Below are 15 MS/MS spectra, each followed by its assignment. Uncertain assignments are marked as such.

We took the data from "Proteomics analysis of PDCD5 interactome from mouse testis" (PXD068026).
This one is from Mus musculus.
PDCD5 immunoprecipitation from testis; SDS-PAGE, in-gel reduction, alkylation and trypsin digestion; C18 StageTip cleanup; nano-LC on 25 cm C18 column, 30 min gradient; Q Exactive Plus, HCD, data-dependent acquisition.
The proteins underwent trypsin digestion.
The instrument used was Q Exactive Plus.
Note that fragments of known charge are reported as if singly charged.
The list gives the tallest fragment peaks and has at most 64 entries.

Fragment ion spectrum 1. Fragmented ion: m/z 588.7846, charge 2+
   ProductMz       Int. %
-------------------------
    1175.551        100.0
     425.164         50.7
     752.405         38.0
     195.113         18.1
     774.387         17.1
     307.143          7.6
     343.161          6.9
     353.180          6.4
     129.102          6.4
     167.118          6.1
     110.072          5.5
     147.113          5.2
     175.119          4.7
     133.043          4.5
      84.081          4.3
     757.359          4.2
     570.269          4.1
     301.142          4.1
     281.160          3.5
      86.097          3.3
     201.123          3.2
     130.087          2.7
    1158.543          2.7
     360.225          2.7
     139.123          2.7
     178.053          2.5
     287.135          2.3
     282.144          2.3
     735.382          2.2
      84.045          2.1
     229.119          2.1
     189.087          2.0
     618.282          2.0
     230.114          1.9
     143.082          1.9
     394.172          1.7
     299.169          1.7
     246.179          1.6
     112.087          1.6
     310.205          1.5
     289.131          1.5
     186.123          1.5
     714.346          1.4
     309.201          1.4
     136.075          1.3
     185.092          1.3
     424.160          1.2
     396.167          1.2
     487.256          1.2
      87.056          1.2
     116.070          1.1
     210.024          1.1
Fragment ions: none made
Sequence: unassigned

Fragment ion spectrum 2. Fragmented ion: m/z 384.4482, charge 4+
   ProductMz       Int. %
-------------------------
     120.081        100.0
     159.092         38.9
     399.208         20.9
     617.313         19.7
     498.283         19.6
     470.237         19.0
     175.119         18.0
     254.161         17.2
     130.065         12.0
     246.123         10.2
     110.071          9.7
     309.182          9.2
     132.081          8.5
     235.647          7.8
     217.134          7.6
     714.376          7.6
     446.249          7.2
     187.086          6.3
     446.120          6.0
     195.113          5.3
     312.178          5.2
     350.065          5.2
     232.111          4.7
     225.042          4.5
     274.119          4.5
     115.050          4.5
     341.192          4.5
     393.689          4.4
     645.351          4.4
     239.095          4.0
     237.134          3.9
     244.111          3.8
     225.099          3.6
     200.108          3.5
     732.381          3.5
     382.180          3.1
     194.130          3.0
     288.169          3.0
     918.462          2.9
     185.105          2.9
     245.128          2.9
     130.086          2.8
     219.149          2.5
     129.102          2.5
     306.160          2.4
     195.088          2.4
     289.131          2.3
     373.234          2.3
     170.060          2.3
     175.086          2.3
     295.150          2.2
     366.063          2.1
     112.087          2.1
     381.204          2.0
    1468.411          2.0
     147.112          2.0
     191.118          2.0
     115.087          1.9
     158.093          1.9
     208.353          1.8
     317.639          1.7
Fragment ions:
- 175.119: y1 +R
- 312.178: y2 +H
- 399.208: y3 +S
- 200.108: y3^2
- 617.313: y5 +FA
- 254.161: b2 +PR
- 498.283: b4 +PF
- 645.351: b5 +F
- 732.381: b6 +S
- 918.462: b7 +W
- 158.093: y1-NH3
- 295.150: y2-NH3
- 381.204: y3-H2O
- 382.180: y3-NH3
- 393.689: y6-NH3^2
- 237.134: b2-NH3
- 714.376: b6-H2O
- 217.134: int. PF-CO
- 225.099: int. SH
- 245.128: int. PF
- 246.123: int. SW-CO
- 274.119: int. SW
- 110.071: Imm-H
- 112.087: Imm-R-NH3
- 120.081: Imm-F
- 159.092: Imm-W
Sequence: PRPFFSWFASHR 99%

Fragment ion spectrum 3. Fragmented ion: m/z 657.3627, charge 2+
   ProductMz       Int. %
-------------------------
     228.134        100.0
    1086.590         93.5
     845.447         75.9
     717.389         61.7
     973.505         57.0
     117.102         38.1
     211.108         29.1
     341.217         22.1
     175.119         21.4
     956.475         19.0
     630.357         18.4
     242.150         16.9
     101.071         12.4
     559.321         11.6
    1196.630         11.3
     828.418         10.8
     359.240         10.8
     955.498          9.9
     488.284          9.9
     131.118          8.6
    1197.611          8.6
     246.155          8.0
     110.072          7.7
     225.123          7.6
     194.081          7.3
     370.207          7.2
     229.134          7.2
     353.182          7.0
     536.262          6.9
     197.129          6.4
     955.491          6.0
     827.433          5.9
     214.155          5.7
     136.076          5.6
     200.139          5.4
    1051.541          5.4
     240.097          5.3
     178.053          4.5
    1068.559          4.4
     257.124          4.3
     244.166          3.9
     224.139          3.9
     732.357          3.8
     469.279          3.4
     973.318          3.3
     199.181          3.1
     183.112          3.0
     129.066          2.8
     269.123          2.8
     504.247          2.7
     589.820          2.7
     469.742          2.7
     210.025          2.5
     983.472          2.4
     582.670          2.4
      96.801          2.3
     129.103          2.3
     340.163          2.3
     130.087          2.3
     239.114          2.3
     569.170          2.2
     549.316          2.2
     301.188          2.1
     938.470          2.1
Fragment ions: none made
Sequence: no peptide assigned

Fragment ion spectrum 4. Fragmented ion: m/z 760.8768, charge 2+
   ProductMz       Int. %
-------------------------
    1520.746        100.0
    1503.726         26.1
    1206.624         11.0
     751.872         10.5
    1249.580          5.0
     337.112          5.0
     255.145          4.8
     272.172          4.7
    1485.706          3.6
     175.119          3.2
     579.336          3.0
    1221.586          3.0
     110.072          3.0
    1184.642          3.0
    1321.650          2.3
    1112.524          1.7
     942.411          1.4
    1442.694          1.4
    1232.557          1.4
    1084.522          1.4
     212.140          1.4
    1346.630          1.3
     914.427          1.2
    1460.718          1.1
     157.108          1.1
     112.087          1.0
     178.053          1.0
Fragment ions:
- 175.119: y1 +R
- 272.172: y2 +P
- 579.336: y5 +GLH
- 1184.642: y10
- 1321.650: y11 +D(+21.98)
- 337.112: b3 +QAD(+21.98)
- 942.411: b8
- 1112.524: b10 +GL
- 1249.580: b11 +H
- 1346.630: b12 +P
- 157.108: y1-H2O
- 255.145: y2-NH3
- 1232.557: b11-NH3
- 914.427: a8
- 1084.522: a10
- 1221.586: a11
- 751.872: prec-H2O^2
- 1520.746: prec
- 110.072: Imm-H
- 112.087: Imm-R-NH3
Sequence: QADLYISEGLHPR and a sodium ion in place of a proton (+21.982 Da), position not fixed by the fragments 90%

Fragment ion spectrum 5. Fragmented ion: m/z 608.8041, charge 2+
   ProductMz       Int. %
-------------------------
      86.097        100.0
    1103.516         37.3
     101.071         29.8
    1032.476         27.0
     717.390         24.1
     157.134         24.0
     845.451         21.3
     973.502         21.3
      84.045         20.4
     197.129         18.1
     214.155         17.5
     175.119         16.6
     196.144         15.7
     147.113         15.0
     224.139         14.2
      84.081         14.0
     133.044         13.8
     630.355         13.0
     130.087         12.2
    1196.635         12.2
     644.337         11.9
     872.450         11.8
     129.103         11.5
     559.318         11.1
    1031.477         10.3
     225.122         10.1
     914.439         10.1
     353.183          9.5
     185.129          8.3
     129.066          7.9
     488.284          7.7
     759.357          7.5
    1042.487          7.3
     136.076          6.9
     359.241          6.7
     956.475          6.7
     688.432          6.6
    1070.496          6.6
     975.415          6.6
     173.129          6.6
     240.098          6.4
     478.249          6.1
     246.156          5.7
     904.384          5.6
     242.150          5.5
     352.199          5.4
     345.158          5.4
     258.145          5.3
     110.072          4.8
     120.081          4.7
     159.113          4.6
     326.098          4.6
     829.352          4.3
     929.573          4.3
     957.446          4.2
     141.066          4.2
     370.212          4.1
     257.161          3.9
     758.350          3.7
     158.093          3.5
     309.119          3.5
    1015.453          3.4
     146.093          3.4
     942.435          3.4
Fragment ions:
- 147.113: y1 +K
- 759.357: y6
- 872.450: y7 +L
- 1032.476: y8 +C(+57.02)
- 1103.516: y9 +A
- 185.129: b2 +IA
- 345.158: b3 +C(+57.02)
- 829.352: b7
- 942.435: b8 +L
- 1070.496: b9 +Q
- 129.103: y1-H2O
- 130.087: y1-NH3
- 257.161: y2-H2O
- 258.145: y2-NH3
- 1015.453: y8-NH3
- 157.134: a2
- 914.439: a8
- 84.045: Imm-Q-NH3
- 84.081: Imm-K-NH3
- 86.097: Imm-L/I
- 101.071: Imm-Q
- 120.081: Imm-F
- 133.044: Imm-C(cam)
Sequence: IAC(+57.02)LDFSLQK + a sodium ion in place of a proton (+21.982 Da) (site open) 90%

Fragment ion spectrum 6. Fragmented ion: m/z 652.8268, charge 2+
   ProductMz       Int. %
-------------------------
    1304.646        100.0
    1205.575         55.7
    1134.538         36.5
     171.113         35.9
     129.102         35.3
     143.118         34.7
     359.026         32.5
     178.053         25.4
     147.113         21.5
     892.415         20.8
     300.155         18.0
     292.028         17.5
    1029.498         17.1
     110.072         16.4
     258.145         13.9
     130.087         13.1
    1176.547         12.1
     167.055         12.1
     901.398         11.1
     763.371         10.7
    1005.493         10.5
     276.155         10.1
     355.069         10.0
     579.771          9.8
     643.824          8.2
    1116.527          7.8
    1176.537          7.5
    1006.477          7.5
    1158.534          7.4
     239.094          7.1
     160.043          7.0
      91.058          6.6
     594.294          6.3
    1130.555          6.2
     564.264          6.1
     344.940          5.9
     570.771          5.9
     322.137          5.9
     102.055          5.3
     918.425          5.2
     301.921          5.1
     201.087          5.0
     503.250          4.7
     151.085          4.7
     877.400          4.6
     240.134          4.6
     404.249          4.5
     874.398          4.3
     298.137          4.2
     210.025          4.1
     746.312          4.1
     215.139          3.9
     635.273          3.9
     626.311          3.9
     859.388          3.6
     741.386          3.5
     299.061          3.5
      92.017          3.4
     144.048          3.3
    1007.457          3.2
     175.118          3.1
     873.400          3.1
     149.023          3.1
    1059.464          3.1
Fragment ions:
- 147.113: y1 +K
- 276.155: y2 +E
- 404.249: y3 +K
- 741.386: y6 +HAE
- 892.415: y7 +E(+21.98)
- 1005.493: y8 +I
- 503.250: y8^2
- 1134.538: y9 +E
- 1205.575: y10 +A
- 171.113: b2 +VA
- 300.155: b3 +E
- 564.264: b5 +IE(+21.98)
- 901.398: b8 +HAE
- 1029.498: b9 +K
- 1158.534: b10 +E
- 579.771: b10^2
- 129.102: y1-H2O
- 130.087: y1-NH3
- 258.145: y2-H2O
- 874.398: y7-H2O
- 1116.527: y9-H2O
- 594.294: y10-H2O^2
- 570.771: b10-H2O^2
- 143.118: a2
- 873.400: a8
- 643.824: prec-H2O^2
- 1304.646: prec
- 201.087: int. AE
- 102.055: Imm-E
- 110.072: Imm-H
Sequence: VAEIEHAEKEK + a sodium ion in place of a proton (+21.982 Da) (site open) 90%

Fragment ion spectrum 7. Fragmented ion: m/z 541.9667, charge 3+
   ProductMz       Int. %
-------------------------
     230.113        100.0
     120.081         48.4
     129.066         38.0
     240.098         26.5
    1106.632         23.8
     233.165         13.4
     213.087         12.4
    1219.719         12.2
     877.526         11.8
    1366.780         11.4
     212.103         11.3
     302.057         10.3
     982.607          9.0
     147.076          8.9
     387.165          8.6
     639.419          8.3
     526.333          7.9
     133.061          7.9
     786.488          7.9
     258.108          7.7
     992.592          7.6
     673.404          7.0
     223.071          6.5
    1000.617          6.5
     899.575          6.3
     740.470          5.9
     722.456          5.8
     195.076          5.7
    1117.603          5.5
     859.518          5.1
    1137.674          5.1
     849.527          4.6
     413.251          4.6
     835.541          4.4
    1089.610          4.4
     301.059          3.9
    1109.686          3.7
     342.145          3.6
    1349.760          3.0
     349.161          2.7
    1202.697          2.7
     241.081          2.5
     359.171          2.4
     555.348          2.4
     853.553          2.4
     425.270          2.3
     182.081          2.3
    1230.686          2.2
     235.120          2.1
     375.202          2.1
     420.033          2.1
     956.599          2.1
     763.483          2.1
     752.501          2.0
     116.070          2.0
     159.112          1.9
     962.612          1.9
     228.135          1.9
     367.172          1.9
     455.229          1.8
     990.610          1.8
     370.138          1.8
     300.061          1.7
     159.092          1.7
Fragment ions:
- 849.527: y7
- 425.270: y7^2
- 1106.632: y10 +DAA
- 1219.719: y11 +I
- 1366.780: y12 +F
- 258.108: b2 +EQ
- 1089.610: y10-NH3
- 1202.697: y11-NH3
- 1349.760: y12-NH3
- 240.098: b2-H2O
- 241.081: b2-NH3
- 387.165: b3-H2O
- 230.113: a2
- 228.135: int. NI
- 235.120: int. HP
- 120.081: Imm-F
Sequence: EQFIDAANIIKHPK 45%; alternatively something else 55%

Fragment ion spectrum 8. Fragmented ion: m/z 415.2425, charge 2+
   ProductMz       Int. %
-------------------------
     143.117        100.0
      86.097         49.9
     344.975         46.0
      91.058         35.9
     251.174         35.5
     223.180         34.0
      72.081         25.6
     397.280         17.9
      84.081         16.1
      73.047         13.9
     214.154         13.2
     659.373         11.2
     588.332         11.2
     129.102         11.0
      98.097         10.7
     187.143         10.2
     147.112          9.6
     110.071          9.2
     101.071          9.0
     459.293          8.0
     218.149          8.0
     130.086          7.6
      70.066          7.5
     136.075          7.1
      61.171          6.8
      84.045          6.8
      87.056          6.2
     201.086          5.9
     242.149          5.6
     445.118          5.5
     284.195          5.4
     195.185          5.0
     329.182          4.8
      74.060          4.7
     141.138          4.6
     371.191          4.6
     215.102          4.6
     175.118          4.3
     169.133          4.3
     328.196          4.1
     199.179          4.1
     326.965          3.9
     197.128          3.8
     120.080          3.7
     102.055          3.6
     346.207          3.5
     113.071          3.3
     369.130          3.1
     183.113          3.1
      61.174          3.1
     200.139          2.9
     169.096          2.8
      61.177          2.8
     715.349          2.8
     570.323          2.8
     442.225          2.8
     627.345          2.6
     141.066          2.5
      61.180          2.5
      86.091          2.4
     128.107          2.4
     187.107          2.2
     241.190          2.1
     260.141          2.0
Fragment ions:
- 147.112: y1 +K
- 218.149: y2 +A
- 346.207: y3 +Q
- 459.293: y4 +L
- 588.332: y5 +E
- 659.373: y6 +A
- 242.149: b2 +(+57.02)-LA
- 371.191: b3 +E
- 129.102: y1-H2O
- 130.086: y1-NH3
- 200.139: y2-H2O
- 328.196: y3-H2O
- 329.182: y3-NH3
- 570.323: y5-H2O
- 143.117: a1
- 214.154: a2
- 442.225: int. AELQ
- 84.045: Imm-E-H2O
- 84.081: Imm-K-NH3
- 86.097: Imm-L/I
- 101.071: Imm-Q
- 102.055: Imm-E
Sequence: (+57.02)-LAELQAK 75%; alternatively something else 25%

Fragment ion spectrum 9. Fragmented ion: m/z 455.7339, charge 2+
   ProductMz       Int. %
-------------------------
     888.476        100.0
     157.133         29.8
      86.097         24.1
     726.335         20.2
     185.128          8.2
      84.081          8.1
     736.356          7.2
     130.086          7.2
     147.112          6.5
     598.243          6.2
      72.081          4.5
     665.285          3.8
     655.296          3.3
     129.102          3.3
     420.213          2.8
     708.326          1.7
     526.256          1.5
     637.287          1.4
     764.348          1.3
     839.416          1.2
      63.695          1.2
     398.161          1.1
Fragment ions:
- 147.112: y1 +K
- 655.296: y6
- 726.335: y7 +A
- 839.416: y8 +L
- 420.213: y8^2
- 185.128: b2 +AL
- 665.285: b7
- 764.348: b8 +V
- 129.102: y1-H2O
- 130.086: y1-NH3
- 637.287: y6-H2O
- 708.326: y7-H2O
- 157.133: a2
- 736.356: a8
- 72.081: Imm-V
- 84.081: Imm-K-NH3
- 86.097: Imm-L/I
Sequence: ALAENSGVK plus a sodium ion in place of a proton (+21.982 Da), site not determined 90%

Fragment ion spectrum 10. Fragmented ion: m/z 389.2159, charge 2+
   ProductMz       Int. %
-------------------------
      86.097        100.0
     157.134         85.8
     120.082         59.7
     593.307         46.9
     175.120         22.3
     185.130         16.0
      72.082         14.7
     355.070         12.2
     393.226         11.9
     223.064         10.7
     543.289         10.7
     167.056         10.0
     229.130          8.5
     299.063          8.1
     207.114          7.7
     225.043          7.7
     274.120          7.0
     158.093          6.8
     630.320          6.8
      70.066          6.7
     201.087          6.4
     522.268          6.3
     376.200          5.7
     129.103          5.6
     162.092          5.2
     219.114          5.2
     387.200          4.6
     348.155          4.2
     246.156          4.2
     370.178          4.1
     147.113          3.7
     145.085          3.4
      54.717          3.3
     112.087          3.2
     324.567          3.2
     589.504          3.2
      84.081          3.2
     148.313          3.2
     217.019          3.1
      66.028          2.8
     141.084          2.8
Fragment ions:
- 175.120: y1 +R
- 246.156: y2 +A
- 393.226: y3 +F
- 522.268: y4 +E
- 593.307: y5 +A
- 185.130: b2 +AI
- 158.093: y1-NH3
- 229.130: y2-NH3
- 376.200: y3-NH3
- 157.134: a2
- 201.087: int. AE
- 219.114: int. FA
- 348.155: int. AEF
- 86.097: Imm-L/I
- 112.087: Imm-R-NH3
- 120.082: Imm-F
Sequence: AIAEFAR 99%

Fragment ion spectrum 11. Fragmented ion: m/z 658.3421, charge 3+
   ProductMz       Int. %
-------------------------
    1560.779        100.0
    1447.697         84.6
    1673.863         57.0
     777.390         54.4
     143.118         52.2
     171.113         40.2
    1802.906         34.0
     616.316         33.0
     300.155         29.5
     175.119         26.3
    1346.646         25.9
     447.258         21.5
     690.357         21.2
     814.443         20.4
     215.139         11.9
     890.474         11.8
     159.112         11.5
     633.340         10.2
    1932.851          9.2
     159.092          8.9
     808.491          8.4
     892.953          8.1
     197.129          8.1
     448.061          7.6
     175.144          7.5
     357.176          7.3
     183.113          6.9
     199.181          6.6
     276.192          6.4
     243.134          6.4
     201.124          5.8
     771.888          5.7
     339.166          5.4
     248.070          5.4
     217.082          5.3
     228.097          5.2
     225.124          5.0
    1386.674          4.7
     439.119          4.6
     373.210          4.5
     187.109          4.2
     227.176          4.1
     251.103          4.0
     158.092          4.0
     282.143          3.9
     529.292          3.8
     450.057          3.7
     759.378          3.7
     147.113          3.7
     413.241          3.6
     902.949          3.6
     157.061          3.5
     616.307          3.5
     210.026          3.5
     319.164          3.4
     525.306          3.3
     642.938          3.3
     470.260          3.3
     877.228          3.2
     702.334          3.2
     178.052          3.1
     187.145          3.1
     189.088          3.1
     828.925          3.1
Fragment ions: none made
Sequence: no reliable match

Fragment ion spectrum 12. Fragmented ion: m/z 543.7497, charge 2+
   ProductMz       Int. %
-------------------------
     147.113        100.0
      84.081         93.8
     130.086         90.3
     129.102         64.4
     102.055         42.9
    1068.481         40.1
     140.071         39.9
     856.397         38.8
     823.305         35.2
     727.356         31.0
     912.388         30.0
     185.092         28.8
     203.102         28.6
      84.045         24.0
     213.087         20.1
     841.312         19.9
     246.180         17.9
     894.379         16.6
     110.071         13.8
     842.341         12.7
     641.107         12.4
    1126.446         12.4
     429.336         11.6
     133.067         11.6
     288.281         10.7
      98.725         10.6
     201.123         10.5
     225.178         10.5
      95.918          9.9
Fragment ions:
- 147.113: y1 +K
- 246.180: y2 +V
- 727.356: y7
- 856.397: y8 +E
- 841.312: b8
- 129.102: y1-H2O
- 130.086: y1-NH3
- 213.087: b2-H2O
- 823.305: b8-H2O
- 102.055: a1
- 203.102: a2
- 201.123: int. VT
- 84.045: Imm-E-H2O
- 84.081: Imm-K-NH3
Sequence: ETEGDVTSVK + a sodium ion in place of a proton (+21.982 Da) (site open) 40%; alternatively something else 60%

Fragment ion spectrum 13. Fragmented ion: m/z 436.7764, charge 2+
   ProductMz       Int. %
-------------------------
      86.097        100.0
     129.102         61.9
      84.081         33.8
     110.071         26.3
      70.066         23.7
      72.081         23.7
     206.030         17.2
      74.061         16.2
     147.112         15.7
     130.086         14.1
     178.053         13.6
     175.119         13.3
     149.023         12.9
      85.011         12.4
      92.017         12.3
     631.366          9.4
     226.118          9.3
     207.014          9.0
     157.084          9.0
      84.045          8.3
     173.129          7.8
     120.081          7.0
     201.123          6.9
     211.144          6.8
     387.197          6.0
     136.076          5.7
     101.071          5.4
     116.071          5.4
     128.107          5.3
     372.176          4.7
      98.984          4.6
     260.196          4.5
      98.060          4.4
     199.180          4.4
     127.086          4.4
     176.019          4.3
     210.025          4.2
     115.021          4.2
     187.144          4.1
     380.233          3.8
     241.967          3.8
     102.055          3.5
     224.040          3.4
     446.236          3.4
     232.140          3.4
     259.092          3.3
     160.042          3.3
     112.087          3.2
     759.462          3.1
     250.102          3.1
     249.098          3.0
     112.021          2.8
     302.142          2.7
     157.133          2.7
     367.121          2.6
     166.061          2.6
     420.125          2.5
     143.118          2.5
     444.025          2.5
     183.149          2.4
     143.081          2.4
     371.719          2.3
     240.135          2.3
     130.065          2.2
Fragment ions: none made
Sequence: unassigned

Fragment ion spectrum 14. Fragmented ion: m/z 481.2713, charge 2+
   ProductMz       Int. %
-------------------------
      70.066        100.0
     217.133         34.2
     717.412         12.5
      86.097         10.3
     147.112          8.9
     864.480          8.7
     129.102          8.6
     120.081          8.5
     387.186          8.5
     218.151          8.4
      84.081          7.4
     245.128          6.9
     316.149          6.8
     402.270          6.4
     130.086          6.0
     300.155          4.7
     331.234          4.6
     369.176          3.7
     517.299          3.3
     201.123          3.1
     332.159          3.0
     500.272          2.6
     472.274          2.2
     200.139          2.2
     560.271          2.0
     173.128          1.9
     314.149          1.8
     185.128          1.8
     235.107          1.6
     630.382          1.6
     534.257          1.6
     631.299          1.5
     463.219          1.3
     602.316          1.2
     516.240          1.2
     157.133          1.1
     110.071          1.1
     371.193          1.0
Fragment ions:
- 147.112: y1 +K
- 218.151: y2 +A
- 331.234: y3 +L
- 402.270: y4 +A
- 517.299: y5 +D
- 630.382: y6 +L
- 717.412: y7 +S
- 864.480: y8 +F
- 245.128: b2 +PF
- 332.159: b3 +S
- 560.271: b5 +LD
- 129.102: y1-H2O
- 130.086: y1-NH3
- 200.139: y2-H2O
- 201.123: y2-NH3
- 500.272: y5-NH3
- 314.149: b3-H2O
- 217.133: a2
- 157.133: int. AL-CO
- 185.128: int. AL
- 235.107: int. FS
- 300.155: int. LDA
- 316.149: int. SLD
- 371.193: int. DALA
- 387.186: int. SLDA
- 463.219: int. FSLD
- 70.066: Imm-P
- 84.081: Imm-K-NH3
- 86.097: Imm-L/I
- 120.081: Imm-F
Sequence: PFSLDALAK 99%

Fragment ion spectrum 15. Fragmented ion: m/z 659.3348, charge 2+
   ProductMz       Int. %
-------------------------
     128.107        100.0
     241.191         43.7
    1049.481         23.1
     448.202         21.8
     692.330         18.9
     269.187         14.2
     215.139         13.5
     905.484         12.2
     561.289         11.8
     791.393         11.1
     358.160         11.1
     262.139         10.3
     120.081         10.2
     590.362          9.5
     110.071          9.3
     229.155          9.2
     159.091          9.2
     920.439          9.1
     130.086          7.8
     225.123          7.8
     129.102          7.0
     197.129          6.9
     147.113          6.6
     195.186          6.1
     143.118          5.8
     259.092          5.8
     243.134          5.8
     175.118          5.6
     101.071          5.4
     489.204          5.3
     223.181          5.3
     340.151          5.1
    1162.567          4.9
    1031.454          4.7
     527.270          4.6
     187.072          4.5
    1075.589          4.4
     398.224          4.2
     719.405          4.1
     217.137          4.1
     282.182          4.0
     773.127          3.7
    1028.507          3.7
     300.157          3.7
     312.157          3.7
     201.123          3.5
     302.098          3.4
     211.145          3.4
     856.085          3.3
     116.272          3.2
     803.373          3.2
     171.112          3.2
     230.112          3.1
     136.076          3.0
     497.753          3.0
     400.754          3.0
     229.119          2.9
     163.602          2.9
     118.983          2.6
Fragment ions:
- 147.113: y1 +K
- 262.139: y2 +D
- 448.202: y4 +GE
- 561.289: y5 +I
- 692.330: y6 +M
- 791.393: y7 +V
- 920.439: y8 +E
- 1049.481: y9 +E
- 1162.567: y10 +I
- 269.187: b2 +(+42.01)-LI
- 398.224: b3 +E
- 527.270: b4 +E
- 129.102: y1-H2O
- 130.086: y1-NH3
- 128.107: a1
- 241.191: a2
- 143.118: int. IG-CO
- 171.112: int. IG
- 187.072: int. GE
- 201.123: int. EV-CO
- 215.139: int. IE-CO
- 225.123: int. IE-H2O
- 229.119: int. EV
- 243.134: int. IE
- 259.092: int. EE
- 300.157: int. IGE
- 302.098: int. GED
- 340.151: int. EEV-H2O
- 358.160: int. EEV
- 489.204: int. EEVM
Sequence: (+42.01)-LIEEVMIGEDK 85%; alternatively something else 15%